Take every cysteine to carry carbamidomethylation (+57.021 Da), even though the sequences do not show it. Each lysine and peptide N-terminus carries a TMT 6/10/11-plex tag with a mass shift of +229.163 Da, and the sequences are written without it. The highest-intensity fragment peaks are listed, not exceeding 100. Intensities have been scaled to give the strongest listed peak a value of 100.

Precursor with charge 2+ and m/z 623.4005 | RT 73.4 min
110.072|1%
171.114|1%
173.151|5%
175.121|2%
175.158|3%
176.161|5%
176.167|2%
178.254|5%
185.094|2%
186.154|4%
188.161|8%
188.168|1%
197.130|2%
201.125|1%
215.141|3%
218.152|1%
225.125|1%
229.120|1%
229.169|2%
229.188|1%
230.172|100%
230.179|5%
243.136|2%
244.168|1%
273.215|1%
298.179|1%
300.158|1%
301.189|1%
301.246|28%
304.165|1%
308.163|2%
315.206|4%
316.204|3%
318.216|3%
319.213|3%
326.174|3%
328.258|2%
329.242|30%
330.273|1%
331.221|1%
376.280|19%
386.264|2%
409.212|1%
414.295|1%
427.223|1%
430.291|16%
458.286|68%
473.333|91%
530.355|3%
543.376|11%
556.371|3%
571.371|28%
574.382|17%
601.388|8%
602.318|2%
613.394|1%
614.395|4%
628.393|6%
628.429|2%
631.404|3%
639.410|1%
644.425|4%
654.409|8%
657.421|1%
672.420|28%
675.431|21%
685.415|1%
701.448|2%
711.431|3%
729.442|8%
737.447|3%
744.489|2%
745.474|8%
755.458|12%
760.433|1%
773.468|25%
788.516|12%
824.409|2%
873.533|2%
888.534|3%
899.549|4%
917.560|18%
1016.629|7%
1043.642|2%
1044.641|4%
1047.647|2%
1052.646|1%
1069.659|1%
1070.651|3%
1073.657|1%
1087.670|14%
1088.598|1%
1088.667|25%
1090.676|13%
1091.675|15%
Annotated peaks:
376.280: y1 +K
473.333: y2 +P
574.382: y3 +T
675.431: y4 +T
788.516: y5 +I
917.560: y6 +E
329.242: b1 +V
458.286: b2 +E
571.371: b3 +I
672.420: b4 +T
773.468: b5 +T
556.371: y3-H2O
657.421: y4-H2O
899.549: y6-H2O
654.409: b4-H2O
755.458: b5-H2O
301.246: a1
430.291: a2
543.376: a3
644.425: a4
745.474: a5
614.395: prec-H2O(2+)
197.130: int(IT-H2O)
215.141: int(IT)
225.125: int(EI-H2O)
243.136: int(EI)
300.158: int(TTP)
230.172: cleaved tag
Likeliest peptide: VEITTPK, 0.99
Mods: only the fixed ones | Elemental formula: C51[13C]8H102N10[15N]2O16 | Error: +9.5 ppm | Intensity explained: 71% | Bond coverage: 6 of 6 | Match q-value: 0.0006 | Protein's organism: Desulfitobacterium hafniense | Neutral mass: 1244.786 Da | Order not fixed by the main ion series: none

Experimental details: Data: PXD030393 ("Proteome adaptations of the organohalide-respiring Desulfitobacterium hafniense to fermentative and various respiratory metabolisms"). Derived from Desulfitobacterium hafniense DCB-2. The sample: strain: DCB-2; material: cells; extract: OFF-Gel peptide fraction; fraction: 07. The digesting enzyme was trypsin. The instrument in this experiment was Orbitrap Fusion Lumos; ions were fragmented by HCD.